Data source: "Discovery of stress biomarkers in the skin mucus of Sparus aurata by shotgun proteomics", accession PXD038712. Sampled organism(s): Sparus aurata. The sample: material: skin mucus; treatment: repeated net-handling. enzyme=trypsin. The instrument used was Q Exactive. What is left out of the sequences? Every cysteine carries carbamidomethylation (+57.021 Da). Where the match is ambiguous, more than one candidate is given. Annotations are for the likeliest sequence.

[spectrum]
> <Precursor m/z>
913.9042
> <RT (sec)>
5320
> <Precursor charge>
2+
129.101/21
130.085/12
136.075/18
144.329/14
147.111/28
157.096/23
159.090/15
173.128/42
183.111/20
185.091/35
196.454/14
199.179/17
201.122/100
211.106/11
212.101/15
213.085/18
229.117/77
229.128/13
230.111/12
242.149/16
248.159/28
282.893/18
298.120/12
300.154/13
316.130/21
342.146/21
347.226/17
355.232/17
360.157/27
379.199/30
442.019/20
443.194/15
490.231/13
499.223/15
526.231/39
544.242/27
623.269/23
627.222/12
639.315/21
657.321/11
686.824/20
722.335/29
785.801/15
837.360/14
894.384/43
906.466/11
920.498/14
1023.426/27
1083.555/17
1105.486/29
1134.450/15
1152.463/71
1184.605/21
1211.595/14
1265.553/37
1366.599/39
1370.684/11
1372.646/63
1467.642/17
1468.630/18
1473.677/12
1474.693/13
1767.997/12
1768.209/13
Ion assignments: 147.11 is y1 +K, 248.16 is y2 +T, 379.20 is y3 +M, 623.27 is y5 +DE, 722.34 is y6 +V, 837.36 is y7 +D, 894.38 is y8 +G, 1023.43 is y9 +E, 1152.46 is y10 +E, 1265.55 is y11 +I, 1366.60 is y12 +T, 1467.64 is y13 +T, 229.12 is b2 +EV, 360.16 is b3 +M, 129.10 is y1-H2O, 130.09 is y1-NH3, 490.23 is y4-H2O, 1134.45 is y10-H2O, 211.11 is b2-H2O, 342.15 is b3-H2O, 443.19 is b4-H2O, 544.24 is b5-H2O, 657.32 is b6-H2O, 201.12 is a2
First choice: EVMTTIEEGDVDEMTK [0.99]
Modifications: none; Matched intensity: 49%; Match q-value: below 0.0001; Organism: Sparus aurata; Measured neutral mass: 1825.794 Da
Likely interfering peptide: TVAGGAWTYNTTSAVTVK, charge 2, m/z 913.96; its peaks: 347.23 is y3, 920.50 is y9, 1083.56 is y10, 1184.61 is y11, 1370.68 is y12